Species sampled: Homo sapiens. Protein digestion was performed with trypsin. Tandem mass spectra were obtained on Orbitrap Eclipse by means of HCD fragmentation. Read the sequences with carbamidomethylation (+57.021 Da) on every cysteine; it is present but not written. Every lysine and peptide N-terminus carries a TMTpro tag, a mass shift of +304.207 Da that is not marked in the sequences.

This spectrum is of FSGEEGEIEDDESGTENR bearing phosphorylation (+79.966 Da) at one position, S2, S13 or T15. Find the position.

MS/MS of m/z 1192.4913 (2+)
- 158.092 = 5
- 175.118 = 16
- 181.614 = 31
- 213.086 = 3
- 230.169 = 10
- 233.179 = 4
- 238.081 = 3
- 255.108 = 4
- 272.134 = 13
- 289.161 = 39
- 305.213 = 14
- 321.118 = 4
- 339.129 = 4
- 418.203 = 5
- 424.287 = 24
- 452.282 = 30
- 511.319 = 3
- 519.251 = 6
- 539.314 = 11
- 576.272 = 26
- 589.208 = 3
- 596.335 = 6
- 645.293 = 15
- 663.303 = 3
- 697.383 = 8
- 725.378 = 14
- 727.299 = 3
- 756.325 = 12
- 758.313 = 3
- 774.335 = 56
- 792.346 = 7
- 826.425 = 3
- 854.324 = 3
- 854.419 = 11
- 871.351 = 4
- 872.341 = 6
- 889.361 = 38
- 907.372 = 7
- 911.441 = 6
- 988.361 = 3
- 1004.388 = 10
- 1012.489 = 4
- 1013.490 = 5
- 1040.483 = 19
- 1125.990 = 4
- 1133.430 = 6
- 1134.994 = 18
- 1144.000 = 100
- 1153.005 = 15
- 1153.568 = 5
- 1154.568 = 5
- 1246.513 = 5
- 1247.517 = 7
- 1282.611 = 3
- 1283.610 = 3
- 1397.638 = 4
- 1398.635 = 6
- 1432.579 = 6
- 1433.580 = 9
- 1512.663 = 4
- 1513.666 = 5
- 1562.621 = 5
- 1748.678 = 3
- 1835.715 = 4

Fits S13, not T15: y4 at 519.251 and y5 at 576.272. Ion evidence (b2 at 539.314, b4 at 725.378 and b7 at 1040.483) fits S13, not S2. S13 bears the modification, and the peptide is FSGEEGEIEDDES[Phospho]GTENR.

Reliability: 99%
Assigned peaks: y1-17 = 158.092; y1 = 175.118; y2-17 = 272.134; y2 = 289.161; intact tag = 305.213; y3 = 418.203; a1 = 424.287; b1 = 452.282; a2 = 511.319; y4 = 519.251; b2 = 539.314; y5 = 576.272; b3 = 596.335; y6-98 = 645.293; a4 = 697.383; b4 = 725.378; y7-98 = 774.335; a5 = 826.425; b5 = 854.419; y8-98 = 889.361; b6 = 911.441; y9-98 = 1004.388; a7 = 1012.489; a7 M+1 = 1013.490; b7 = 1040.483; y10-98 = 1133.430; b8 = 1153.568; b8 M+1 = 1154.568; y11-98 = 1246.513; y11-98 M+1 = 1247.517; b9 = 1282.611; b9 M+1 = 1283.610; b10 = 1397.638; b10 M+1 = 1398.635; y13-98 = 1432.579; y13-98 M+1 = 1433.580; b11 = 1512.663; b11 M+1 = 1513.666